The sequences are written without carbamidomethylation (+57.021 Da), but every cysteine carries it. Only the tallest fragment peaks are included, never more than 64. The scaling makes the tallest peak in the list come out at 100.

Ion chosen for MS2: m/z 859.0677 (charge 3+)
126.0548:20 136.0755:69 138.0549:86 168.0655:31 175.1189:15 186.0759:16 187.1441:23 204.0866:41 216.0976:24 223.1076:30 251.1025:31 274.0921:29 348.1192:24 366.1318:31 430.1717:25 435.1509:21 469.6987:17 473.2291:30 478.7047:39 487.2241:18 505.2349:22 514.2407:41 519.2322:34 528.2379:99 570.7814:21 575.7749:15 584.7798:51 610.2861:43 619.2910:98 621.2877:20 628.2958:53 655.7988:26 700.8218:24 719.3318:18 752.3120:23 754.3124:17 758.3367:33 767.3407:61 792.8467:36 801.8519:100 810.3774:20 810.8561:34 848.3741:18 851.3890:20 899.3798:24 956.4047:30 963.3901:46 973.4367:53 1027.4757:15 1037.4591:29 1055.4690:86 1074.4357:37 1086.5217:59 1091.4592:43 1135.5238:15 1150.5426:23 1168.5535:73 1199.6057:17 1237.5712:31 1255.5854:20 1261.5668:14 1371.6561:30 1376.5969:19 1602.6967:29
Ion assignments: {"Imm-Y": 136.0755, "b_9": 1086.5217, "b_8": 973.4367, "y_9": 1091.4592, "b_8-NH3++": 478.7047, "y_9-NH3": 1074.4357, "y_21++": 1237.5712, "b_12": 1371.6561, "b_8-NH3": 956.4047, "a_2": 187.1441, "b_7": 810.3774, "y_12": 1376.5969, "y_7": 848.3741, "b_8++": 487.2241, "y_6": 719.3318, "b_10": 1199.6057, "y_11": 1261.5668}
Matches: {"TLTDHQNYLIDGIQDENNENTK": 0.99}
Modifications: none
Molecular formula: C107H167N31O43
Theoretical neutral mass: 2574.1834 Da
Precursor error: -0.8 ppm
Explained intensity: 24%
Bonds covered: 10 of 21
Precursor neutral mass: 2574.181 Da

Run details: In terms of species, the sample is from Dicentrarchus labrax. Conditions of this sample: material: blood serum. Protein digestion was performed with trypsin. Acquisition instrument: Orbitrap Exploris 480.